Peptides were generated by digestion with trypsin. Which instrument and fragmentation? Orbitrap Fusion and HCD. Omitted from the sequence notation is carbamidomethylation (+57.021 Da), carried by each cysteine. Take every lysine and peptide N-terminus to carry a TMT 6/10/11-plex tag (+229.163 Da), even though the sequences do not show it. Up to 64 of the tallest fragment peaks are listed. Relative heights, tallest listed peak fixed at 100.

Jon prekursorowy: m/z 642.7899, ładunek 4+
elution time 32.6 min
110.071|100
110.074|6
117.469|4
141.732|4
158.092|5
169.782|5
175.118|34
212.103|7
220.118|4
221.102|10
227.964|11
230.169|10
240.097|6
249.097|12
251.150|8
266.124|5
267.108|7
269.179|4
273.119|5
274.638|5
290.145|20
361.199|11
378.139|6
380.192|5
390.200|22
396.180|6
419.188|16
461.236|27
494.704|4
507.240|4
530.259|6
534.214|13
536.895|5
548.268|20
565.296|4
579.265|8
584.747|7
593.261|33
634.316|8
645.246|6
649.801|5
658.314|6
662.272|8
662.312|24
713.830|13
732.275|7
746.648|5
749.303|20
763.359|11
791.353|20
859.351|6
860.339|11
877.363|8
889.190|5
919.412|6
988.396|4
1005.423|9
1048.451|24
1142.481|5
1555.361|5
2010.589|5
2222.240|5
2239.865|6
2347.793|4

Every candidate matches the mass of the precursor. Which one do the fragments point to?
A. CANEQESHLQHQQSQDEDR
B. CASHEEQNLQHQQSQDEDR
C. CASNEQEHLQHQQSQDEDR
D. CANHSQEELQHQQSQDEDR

C, namely CASNEQEHLQHQQSQDEDR. Looking at matched b and y ions, we get 15 for A, 15 for B, 19 for C and 14 for D.

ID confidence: secure
Explained peaks: 110.071 -> imm. H, 175.118 -> y1, 593.261 -> b8++, 461.236 -> b2, 662.312 -> b4, 1048.451 -> b7, 390.200 -> b1, 290.145 -> y2, 791.353 -> b5, 548.268 -> b3, 749.303 -> y6, 419.188 -> y3, 534.214 -> y4, 713.830 -> b10++, 249.097 -> int EH-H2O, 860.339 -> y7-NH3, 763.359 -> a5, 230.169 -> cleaved tag, 1005.423 -> y8, 251.150 -> int HL, 877.363 -> y7, 634.316 -> a4, 662.272 -> y5, 267.108 -> int EH, 584.747 -> b8-NH3++, 732.275 -> y6-NH3, 530.259 -> b3-H2O, 645.246 -> y5-NH3, 859.351 -> y7-H2O, 919.412 -> b6, 158.092 -> y1-NH3, 273.119 -> y2-NH3, 380.192 -> int EHL, 1142.481 -> y9, 266.124 -> int QH, 649.801 -> b9++, 988.396 -> y8-NH3, 494.704 -> y8-NH3++